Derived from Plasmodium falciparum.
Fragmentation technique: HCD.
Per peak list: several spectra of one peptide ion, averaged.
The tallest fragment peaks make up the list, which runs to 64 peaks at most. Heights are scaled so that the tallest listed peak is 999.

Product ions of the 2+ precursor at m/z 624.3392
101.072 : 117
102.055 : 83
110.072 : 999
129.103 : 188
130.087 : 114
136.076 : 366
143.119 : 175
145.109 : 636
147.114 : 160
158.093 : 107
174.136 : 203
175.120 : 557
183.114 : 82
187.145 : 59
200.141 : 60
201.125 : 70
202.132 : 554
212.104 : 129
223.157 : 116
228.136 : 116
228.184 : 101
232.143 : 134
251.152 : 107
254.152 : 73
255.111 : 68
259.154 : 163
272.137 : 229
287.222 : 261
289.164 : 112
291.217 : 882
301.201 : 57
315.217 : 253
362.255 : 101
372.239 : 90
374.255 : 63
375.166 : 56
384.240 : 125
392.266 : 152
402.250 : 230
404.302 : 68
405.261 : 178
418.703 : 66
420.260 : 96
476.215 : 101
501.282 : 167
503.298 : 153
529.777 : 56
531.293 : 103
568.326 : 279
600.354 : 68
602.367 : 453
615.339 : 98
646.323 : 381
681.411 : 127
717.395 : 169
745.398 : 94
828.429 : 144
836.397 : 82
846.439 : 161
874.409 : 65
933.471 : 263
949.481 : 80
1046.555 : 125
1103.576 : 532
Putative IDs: {"[iTRAQ4plex]-GLSEDVTINR": "99%"}
Mods: an iTRAQ 4-plex tag on the N-terminus
Share of listed intensity explained: 45%
Order not fixed by the main ion series: none
Labelled peaks: 175.120 is y1 | 289.164 is y2 | 503.298 is y4 | 602.367 is y5 | 717.395 is y6 | 933.471 is y8 | 1046.555 is y9 | 202.132 is b1 | 315.217 is b2 | 402.250 is b3 | 531.293 is b4 | 646.323 is b5 | 846.439 is b7 | 158.093 is y1-NH3 | 272.137 is y2-NH3 | 384.240 is b3-H2O | 828.429 is b7-H2O | 174.136 is a1 | 287.222 is a2 | 374.255 is a3 | 615.339 is p-H2O 2+ | 102.055 is immonium E | 145.109 is whole tag